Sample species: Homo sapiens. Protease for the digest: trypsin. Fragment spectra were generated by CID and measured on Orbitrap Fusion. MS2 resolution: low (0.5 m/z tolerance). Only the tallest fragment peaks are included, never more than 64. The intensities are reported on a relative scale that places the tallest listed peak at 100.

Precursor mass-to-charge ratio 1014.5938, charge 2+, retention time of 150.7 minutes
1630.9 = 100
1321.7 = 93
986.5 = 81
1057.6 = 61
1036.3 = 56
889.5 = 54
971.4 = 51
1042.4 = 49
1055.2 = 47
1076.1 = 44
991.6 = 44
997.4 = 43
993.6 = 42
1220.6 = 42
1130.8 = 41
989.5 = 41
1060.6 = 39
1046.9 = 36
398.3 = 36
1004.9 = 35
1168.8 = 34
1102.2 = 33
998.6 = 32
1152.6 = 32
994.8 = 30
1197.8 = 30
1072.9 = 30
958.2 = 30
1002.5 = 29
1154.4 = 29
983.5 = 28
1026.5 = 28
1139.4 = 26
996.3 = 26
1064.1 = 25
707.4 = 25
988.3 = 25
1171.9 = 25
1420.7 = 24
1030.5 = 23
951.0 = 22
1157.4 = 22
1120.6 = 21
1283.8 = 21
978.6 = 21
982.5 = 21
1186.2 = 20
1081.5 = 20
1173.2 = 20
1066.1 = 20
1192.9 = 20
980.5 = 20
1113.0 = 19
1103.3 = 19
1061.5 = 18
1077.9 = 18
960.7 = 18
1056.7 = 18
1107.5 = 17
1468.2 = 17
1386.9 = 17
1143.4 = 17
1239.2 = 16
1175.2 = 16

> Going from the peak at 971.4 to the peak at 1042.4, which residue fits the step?
Difference 71.0, in line with alanine (A) (residue mass 71.0).

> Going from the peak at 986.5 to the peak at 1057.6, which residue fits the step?
The gap amounts to 71.1; the matching residue is alanine (A) at residue mass 71.0.

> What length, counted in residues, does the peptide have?
Length: 16 residues.

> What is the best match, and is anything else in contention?
IHFPLVTYAPIISAEK[+229.1629] (99%)

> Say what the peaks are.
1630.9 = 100 y13
1321.7 = 93 y10
986.5 = 81 y7
1057.6 = 61 y8
1036.3 = 56 ?
889.5 = 54 y6
971.4 = 51 b8
1042.4 = 49 b9
1055.2 = 47 ?
1076.1 = 44 ?
991.6 = 44 ?
997.4 = 43 ?
993.6 = 42 ?
1220.6 = 42 y9
1130.8 = 41 ?
989.5 = 41 ?
1060.6 = 39 ?
1046.9 = 36 ?
398.3 = 36 b3
1004.9 = 35 ?
1168.8 = 34 ?
1102.2 = 33 ?
998.6 = 32 ?
1152.6 = 32 ?
994.8 = 30 ?
1197.8 = 30 ?
1072.9 = 30 ?
958.2 = 30 y15^2
1002.5 = 29 ?
1154.4 = 29 ?
983.5 = 28 ?
1026.5 = 28 ?
1139.4 = 26 ?
996.3 = 26 ?
1064.1 = 25 ?
707.4 = 25 b6
988.3 = 25 ?
1171.9 = 25 ?
1420.7 = 24 y11
1030.5 = 23 ?
951.0 = 22 ?
1157.4 = 22 ?
1120.6 = 21 ?
1283.8 = 21 ?
978.6 = 21 ?
982.5 = 21 ?
1186.2 = 20 ?
1081.5 = 20 ?
1173.2 = 20 ?
1066.1 = 20 ?
1192.9 = 20 ?
980.5 = 20 ?
1113.0 = 19 ?
1103.3 = 19 ?
1061.5 = 18 ?
1077.9 = 18 ?
960.7 = 18 ?
1056.7 = 18 ?
1107.5 = 17 ?
1468.2 = 17 ?
1386.9 = 17 ?
1143.4 = 17 ?
1239.2 = 16 ?
1175.2 = 16 ?